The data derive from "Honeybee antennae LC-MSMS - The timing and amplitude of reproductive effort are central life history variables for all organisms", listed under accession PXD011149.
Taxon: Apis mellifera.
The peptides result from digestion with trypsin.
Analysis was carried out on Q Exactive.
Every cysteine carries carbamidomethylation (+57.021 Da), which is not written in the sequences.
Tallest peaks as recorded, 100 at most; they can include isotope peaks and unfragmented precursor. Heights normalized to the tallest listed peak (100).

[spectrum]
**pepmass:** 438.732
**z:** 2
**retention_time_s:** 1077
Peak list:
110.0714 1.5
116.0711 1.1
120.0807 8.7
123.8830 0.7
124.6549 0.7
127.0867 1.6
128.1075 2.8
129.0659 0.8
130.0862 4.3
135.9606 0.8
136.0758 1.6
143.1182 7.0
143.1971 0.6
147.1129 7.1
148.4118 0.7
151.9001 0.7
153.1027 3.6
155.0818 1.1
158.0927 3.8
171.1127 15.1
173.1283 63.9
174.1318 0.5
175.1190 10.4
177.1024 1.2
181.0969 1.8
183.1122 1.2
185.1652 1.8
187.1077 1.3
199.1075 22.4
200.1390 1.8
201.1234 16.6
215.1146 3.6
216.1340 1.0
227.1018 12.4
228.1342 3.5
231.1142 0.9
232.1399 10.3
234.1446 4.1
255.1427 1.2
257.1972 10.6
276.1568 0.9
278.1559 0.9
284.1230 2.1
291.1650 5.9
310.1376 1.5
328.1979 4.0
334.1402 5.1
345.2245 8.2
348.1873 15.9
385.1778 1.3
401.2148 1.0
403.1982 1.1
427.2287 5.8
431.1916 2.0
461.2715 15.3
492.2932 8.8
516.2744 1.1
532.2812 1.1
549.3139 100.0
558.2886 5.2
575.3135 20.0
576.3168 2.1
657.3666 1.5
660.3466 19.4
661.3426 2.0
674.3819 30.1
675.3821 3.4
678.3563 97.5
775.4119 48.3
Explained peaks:
- y1 +R, 175.1190
- y2 +G, 232.1399
- y3 +I, 345.2245
- y4 +F, 492.2932
- y5 +G, 549.3139
- y6 +E, 678.3563
- y7 +P, 775.4119
- b2 +TP, 199.1075
- y1-NH3, 158.0927
- y2-NH3, 215.1146
- y3-NH3, 328.1979
- y6-H2O, 660.3466
- b2-H2O, 181.0969
- b3-H2O, 310.1376
- a2, 171.1127
- int PE, 227.1018
- int PEG, 284.1230
- int EGF, 334.1402
- int PEGF, 431.1916
- imm(F), 120.0807
Plausible peptides:
1. TPEGFIGR [0.99]
Modifications: none | Molecular formula: C39H61N11O12 | Protein's organism: Apis mellifera | Neutral mass: 875.449 Da